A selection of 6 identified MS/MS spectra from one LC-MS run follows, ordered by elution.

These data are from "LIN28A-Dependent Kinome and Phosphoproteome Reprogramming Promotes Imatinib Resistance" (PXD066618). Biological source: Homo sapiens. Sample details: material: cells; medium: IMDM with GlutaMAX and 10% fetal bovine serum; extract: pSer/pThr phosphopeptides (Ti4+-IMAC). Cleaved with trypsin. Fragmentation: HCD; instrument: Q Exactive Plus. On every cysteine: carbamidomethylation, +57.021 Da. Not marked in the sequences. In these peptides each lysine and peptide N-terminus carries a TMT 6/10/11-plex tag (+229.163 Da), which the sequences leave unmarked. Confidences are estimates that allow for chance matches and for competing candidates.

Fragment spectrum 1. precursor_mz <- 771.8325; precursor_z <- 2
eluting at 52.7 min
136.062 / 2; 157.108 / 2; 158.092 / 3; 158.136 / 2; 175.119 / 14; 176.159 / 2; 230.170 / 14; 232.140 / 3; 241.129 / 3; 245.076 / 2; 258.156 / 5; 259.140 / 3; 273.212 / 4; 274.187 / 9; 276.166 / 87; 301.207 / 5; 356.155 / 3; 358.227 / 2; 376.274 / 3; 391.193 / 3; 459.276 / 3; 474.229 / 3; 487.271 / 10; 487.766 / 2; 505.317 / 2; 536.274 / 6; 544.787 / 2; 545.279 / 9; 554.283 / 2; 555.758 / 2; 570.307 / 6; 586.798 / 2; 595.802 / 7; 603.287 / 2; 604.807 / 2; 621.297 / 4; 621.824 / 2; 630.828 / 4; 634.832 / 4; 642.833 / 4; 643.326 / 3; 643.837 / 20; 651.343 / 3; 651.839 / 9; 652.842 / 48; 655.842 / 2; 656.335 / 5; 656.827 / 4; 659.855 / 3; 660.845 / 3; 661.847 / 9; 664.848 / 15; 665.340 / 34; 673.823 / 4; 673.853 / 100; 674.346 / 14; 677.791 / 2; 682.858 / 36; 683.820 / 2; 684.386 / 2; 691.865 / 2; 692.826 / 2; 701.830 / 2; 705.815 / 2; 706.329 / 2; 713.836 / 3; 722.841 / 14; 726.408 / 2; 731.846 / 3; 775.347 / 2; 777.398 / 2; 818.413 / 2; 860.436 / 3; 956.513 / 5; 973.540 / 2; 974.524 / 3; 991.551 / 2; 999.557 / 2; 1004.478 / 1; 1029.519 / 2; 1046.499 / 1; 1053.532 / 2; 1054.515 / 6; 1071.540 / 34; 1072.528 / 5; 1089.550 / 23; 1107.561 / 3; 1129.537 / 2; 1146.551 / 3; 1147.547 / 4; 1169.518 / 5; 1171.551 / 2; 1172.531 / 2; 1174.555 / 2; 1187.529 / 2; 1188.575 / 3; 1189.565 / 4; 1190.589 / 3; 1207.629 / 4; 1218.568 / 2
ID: AGET[+79.9663]RFTDT[+79.9663]R
Probability: 0.85
Lower-ranked matches: AGET[+79.9663]RFT[+79.9663]DTR (prob. 0.15)
These differ only in where the modification sits.
Calculated mass: 1541.6479 Da
Precursor mass error: +1.6 ppm
Intensity explained: 19%
Source protein: Elongation factor 2 (EEF2, P13639)
Fragment matches for the leading candidate: 157.108 [y1-H2O]; 158.092 [y1-NH3]; 175.119 [y1]; 230.170 [intact tag]; 258.156 [y2-H3PO4]; 273.212 [a1]; 301.207 [b1]; 358.227 [b2]; 459.276 [a3]; 474.229 [y4-H3PO4]; 487.271 [b3]; 487.766 [b7-H3PO4²⁺]; 545.279 [b8-H3PO4²⁺]; 570.307 [b4-H3PO4]; 621.297 [y5-H3PO4]; 722.841 [prec-H3PO4²⁺]; 726.408 [b5-H3PO4]; 777.398 [y6-H3PO4]; 974.524 [b7-H3PO4]; 1089.550 [b8-H3PO4]; 1169.518 [b8-H2O]; 1187.529 [b8]

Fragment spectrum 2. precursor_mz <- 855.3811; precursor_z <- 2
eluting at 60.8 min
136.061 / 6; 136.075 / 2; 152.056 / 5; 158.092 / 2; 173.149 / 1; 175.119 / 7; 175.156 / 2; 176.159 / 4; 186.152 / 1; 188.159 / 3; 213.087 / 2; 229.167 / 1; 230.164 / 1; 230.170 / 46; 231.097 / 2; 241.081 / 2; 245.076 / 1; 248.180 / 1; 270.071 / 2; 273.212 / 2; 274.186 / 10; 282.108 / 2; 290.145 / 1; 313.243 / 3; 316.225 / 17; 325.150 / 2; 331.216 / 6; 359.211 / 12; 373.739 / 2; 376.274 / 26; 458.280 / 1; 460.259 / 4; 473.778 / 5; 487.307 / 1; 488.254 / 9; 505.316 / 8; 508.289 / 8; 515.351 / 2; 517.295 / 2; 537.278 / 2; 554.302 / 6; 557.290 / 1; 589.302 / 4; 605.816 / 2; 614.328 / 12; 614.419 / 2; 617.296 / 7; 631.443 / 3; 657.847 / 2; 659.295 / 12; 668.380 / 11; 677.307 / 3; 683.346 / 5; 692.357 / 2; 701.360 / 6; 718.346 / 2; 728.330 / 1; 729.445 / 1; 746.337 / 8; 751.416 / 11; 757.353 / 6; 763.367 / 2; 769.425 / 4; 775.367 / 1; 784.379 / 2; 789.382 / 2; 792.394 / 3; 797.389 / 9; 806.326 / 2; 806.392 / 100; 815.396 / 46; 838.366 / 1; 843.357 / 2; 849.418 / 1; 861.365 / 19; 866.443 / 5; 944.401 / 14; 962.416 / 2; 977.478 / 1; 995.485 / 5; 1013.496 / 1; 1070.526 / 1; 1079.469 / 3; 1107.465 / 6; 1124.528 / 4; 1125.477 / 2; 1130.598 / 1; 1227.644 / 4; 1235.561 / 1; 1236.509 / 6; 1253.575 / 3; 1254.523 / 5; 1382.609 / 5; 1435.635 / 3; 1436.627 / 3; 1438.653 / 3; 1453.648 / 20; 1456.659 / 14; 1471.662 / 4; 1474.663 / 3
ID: EEEEDT[+79.9663]YEK
Probability: 0.99
Calculated mass: 1708.7486 Da
Precursor mass error: -0.6 ppm
Intensity explained: 51%
Source protein: 17S U2 SnRNP complex component HTATSF1 (HTATSF1, O43719)
Fragment matches: 136.075 [imm Y]; 230.170 [intact tag]; 245.076 [internal-ED]; 331.216 [a1]; 359.211 [b1]; 376.274 [y1]; 460.259 [a2]; 487.307 [y2-H2O]; 488.254 [b2]; 505.316 [y2]; 589.302 [a3]; 617.296 [b3]; 668.380 [y3]; 718.346 [a4]; 728.330 [b4-H2O]; 746.337 [b4]; 751.416 [y4-H3PO4]; 806.392 [prec-H3PO4²⁺]; 843.357 [b5-H2O]; 861.365 [b5]; 866.443 [y5-H3PO4]; 944.401 [b6-H3PO4]; 995.485 [y6-H3PO4]; 1107.465 [b7-H3PO4]; 1124.528 [y7-H3PO4]; 1236.509 [b8-H3PO4]; 1253.575 [y8-H3PO4]

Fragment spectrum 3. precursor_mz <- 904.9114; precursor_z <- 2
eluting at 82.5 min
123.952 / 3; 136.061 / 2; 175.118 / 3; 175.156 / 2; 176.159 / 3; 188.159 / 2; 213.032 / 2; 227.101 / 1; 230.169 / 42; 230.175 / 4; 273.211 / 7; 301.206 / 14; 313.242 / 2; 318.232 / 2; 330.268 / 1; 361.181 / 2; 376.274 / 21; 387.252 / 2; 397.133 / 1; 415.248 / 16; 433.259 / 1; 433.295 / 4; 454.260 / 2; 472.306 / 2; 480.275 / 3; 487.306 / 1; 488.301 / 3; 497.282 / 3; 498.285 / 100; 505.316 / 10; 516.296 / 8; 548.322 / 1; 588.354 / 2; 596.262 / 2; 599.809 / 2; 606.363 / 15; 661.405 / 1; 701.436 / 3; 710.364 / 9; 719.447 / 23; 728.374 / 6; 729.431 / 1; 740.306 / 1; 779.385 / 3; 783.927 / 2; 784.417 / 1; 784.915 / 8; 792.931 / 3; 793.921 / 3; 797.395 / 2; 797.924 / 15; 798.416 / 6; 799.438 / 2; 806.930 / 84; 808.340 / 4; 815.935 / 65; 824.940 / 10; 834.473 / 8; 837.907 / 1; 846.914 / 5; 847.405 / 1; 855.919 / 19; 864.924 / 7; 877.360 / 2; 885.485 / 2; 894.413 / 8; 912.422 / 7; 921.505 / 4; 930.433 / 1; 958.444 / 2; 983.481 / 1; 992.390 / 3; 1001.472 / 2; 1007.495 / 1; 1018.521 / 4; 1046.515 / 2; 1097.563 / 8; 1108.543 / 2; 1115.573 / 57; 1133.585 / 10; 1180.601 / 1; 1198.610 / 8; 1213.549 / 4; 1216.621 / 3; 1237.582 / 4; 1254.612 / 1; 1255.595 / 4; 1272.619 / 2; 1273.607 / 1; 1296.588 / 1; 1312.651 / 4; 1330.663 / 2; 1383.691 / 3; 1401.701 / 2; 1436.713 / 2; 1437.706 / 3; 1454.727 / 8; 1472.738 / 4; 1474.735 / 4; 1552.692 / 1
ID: ANT[+79.9663]PDS[+79.9663]DITEK
Probability: 0.99
Calculated mass: 1807.8048 Da
Precursor mass error: +1.9 ppm
Intensity explained: 49%
Source protein: SWI/SNF-related matrix-associated actin-dependent regulator of chromatin subfamily A containing DEAD/H box 1 (SMARCAD1, Q9H4L7)
Fragment matches: 230.169 [intact tag]; 273.211 [a1]; 301.206 [b1]; 376.274 [y1]; 387.252 [a2]; 415.248 [b2]; 487.306 [y2-H2O]; 498.285 [b3-H3PO4]; 505.316 [y2]; 588.354 [y3-H2O]; 596.262 [b3]; 606.363 [y3]; 701.436 [y4-H2O]; 710.364 [b5-H3PO4]; 719.447 [y4]; 808.340 [b5]; 834.473 [y5]; 855.919 [prec-H3PO4²⁺]; 877.360 [b6-H3PO4]; 992.390 [b7-H3PO4]; 1001.472 [y6]; 1018.521 [y7-H3PO4]; 1115.573 [y8-H3PO4]; 1213.549 [y8]; 1296.588 [y9-H3PO4]

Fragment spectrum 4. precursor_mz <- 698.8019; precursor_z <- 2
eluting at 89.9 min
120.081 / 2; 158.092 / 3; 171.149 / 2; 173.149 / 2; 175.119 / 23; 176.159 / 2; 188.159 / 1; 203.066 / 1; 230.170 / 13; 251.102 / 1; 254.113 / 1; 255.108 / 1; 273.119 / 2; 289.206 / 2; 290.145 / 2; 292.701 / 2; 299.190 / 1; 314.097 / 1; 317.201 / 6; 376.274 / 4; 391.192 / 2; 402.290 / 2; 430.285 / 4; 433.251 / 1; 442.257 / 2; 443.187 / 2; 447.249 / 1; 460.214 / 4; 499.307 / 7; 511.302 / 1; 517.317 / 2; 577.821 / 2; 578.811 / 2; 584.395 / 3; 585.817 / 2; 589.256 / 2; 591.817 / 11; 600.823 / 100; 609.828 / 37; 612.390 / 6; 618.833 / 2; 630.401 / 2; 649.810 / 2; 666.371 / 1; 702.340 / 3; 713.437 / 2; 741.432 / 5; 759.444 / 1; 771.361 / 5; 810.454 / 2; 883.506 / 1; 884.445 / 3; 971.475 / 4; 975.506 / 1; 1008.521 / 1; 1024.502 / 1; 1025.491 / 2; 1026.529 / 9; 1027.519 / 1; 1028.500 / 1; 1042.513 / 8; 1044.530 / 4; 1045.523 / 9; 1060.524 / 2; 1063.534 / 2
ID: SLS[+79.9663]LES[+79.9663]TDR
Probability: 0.95
Calculated mass: 1395.5887 Da
Precursor mass error: +0.4 ppm
Intensity explained: 26%
Source protein: Serine/threonine-protein kinase MRCK alpha (CDC42BPA, Q5VT25)
Fragment matches: 158.092 [y1-NH3]; 175.119 [y1]; 230.170 [intact tag]; 273.119 [y2-NH3]; 289.206 [a1]; 290.145 [y2]; 317.201 [b1]; 391.192 [y3]; 402.290 [a2]; 430.285 [b2]; 460.214 [y4-H3PO4]; 499.307 [b3-H3PO4]; 589.256 [y5-H3PO4]; 612.390 [b4-H3PO4]; 649.810 [prec-H3PO4²⁺]; 702.340 [y6-H3PO4]; 741.432 [b5-H3PO4]

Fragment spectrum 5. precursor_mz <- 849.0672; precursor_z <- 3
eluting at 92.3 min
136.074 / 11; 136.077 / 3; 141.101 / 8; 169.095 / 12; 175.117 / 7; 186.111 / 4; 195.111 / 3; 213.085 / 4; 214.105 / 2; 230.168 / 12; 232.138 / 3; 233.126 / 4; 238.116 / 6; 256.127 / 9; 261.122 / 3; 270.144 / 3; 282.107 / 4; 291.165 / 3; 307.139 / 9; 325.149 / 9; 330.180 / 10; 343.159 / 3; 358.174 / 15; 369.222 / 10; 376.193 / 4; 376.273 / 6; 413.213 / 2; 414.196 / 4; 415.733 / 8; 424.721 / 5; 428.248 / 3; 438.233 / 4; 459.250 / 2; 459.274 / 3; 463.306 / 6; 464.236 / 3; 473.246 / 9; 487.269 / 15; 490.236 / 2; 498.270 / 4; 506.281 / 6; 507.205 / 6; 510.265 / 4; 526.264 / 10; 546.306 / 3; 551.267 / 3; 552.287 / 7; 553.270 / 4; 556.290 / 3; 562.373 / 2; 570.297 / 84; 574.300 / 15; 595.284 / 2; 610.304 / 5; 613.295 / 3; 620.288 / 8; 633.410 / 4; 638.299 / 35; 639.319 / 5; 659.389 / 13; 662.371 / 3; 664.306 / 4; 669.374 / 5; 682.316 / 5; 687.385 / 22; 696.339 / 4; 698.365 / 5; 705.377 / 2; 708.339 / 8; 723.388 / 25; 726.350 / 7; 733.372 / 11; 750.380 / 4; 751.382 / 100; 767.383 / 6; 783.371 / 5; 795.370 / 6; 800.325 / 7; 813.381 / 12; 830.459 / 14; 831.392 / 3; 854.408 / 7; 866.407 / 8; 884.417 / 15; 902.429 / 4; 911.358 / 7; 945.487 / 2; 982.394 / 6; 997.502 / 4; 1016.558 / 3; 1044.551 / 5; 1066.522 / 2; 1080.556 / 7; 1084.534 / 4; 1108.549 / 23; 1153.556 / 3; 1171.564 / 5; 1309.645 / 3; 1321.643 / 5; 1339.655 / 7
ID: SM[+15.9949]SSIPPYPASSLASSS[+79.9663]PPGSGR
Probability: 0.95
Calculated mass: 2544.1770 Da
Precursor mass error: +1.1 ppm
Intensity explained: 68%
Source protein: Liprin-alpha-1 (PPFIA1, Q13136)
Fragment matches: 136.074 [imm Y]; 141.101 [internal-PA-CO]; 169.095 [internal-PA]; 175.117 [y1]; 195.111 [internal-PP]; 230.168 [intact tag]; 232.138 [y2]; 233.126 [internal-PY-CO]; 238.116 [internal-PAS-H2O]; 256.127 [internal-PAS]; 261.122 [internal-PY]; 343.159 [internal-PASS]; 358.174 [internal-PPY]; 376.193 [y4]; 464.236 [b2]; 473.246 [y5]; 487.269 [b3-CH4SO]; 526.264 [internal-PPYPA]; 551.267 [b3]; 552.287 [y6-H2O]; 553.270 [y6-NH3]; 570.297 [y6]; 574.300 [b4-CH4SO]; 610.304 [a4]; 613.295 [internal-PPYPAS]; 620.288 [b4-H2O]; 638.299 [b4]; 639.319 [y7-H3PO4]; 687.385 [b5-CH4SO]; 723.388 [a5]; 726.350 [y8-H3PO4]; 733.372 [b5-H2O]; 751.382 [b5]; 813.381 [y9-H3PO4]; 884.417 [y10-H3PO4]; 911.358 [y9]; 945.487 [b7]; 982.394 [y10]; 997.502 [y11-H3PO4]; 1044.551 [b8-CH4SO]; 1080.556 [a8]; 1084.534 [y12-H3PO4]; 1108.549 [b8]; 1171.564 [y13-H3PO4]; 1339.655 [y15-H3PO4]

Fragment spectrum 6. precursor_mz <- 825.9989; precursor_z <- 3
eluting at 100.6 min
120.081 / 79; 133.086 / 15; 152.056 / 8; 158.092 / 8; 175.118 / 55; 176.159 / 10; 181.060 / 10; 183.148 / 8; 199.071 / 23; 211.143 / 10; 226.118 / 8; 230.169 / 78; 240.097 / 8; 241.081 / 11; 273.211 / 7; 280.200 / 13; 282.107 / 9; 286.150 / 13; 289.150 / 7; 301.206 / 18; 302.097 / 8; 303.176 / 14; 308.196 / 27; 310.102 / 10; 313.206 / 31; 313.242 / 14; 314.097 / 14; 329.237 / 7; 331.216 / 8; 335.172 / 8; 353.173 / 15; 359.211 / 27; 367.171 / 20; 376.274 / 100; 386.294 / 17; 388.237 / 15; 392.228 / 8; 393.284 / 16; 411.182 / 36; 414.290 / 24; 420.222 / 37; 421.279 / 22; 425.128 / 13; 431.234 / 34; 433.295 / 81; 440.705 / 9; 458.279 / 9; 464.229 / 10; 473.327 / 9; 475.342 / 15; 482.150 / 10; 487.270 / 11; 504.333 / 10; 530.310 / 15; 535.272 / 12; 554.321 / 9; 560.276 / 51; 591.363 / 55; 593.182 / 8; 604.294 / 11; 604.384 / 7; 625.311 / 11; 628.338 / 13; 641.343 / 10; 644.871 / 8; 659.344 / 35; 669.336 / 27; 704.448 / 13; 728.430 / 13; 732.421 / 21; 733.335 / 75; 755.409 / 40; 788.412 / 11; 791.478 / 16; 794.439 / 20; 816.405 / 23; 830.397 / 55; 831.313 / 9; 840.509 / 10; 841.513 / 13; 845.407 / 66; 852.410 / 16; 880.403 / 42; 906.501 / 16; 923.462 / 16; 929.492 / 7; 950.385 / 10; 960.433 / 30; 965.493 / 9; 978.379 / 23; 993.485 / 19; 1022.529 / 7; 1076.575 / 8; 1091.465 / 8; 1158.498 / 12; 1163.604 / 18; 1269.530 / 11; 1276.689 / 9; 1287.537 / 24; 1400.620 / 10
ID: ASM[+15.9949]S[+79.9663]EFLES[+79.9663]EDGEVEQQR
Probability: 0.99
Calculated mass: 2474.9753 Da
Precursor mass error: -0.2 ppm
Intensity explained: 38%
Source protein: Polycomb protein SUZ12 (SUZ12, Q15022)
Fragment matches: 120.081 [imm F]; 158.092 [y1-NH3]; 175.118 [y1]; 230.169 [intact tag]; 273.211 [a1]; 286.150 [y2-NH3]; 301.206 [b1]; 302.097 [internal-EDG]; 303.176 [y2]; 388.237 [b2]; 431.234 [y3]; 535.272 [b3]; 560.276 [y4]; 604.294 [b4-H3PO4]; 659.344 [y5]; 733.335 [b5-H3PO4]; 831.313 [b5]; 845.407 [y7]; 880.403 [b6-H3PO4]; 950.385 [a6]; 960.433 [y8]; 978.379 [b6]; 993.485 [b7-H3PO4]; 1091.465 [b7]; 1158.498 [y10-H3PO4]; 1287.537 [y11-H3PO4]; 1400.620 [y12-H3PO4]